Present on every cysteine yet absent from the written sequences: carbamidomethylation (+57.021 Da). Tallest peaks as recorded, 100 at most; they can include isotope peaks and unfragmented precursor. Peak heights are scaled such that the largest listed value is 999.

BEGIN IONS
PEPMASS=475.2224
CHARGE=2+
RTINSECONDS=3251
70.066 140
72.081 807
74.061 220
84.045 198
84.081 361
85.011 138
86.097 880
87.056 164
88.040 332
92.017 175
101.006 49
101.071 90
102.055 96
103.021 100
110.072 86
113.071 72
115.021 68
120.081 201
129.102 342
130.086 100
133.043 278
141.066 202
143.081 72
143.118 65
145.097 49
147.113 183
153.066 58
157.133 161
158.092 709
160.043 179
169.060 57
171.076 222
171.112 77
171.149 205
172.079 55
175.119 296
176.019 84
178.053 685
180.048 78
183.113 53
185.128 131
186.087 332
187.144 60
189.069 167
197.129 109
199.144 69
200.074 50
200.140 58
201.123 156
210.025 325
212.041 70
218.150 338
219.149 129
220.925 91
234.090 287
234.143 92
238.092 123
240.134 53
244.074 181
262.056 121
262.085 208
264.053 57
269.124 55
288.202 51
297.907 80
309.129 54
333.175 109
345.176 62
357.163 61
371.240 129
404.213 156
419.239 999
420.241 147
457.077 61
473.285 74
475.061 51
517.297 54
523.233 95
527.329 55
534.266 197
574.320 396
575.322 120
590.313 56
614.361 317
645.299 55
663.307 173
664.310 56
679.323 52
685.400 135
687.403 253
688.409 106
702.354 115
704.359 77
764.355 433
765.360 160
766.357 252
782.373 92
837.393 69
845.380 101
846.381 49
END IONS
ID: NATEDPFR
Reliability: very strong, 99%
Mods: none; Molecular formula: C40H60N12O15; Calculated mass: 948.4301 Da; Share of listed intensity explained: 29%; Bond coverage: 5 of 7; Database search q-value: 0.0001; Residues whose order the peaks leave open: N1-A2, P6-F7
Annotated peaks:
m/z 175.12: y1
m/z 419.24: y3
m/z 534.27: y4
m/z 663.31: y5
m/z 764.36: y6
m/z 186.09: b2
m/z 645.30: y5-18
m/z 169.06: b2-17
m/z 269.12: b3-18
m/z 87.06: a1
m/z 158.09: a2
m/z 70.07: imm. P
m/z 74.06: imm. T
m/z 84.05: imm. E-18
m/z 88.04: imm. D
m/z 102.06: imm. E
m/z 120.08: imm. F
m/z 420.24: y3+i
m/z 664.31: y5+i
m/z 765.36: y6+i
Probably mixed in: CTLGIADAK (2+, m/z 474.75): y1 147.11, y2 218.15, b2 262.09, y3 333.18, y4 404.21, y5 517.30, y6 574.32, y7 687.40

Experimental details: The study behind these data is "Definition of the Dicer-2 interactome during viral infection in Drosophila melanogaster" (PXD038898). Sampled organism(s): Drosophila melanogaster. The sample: material: whole adult flies; extract: anti-GFP immunoprecipitate. Cleaved with trypsin. MS/MS acquired on Q Exactive.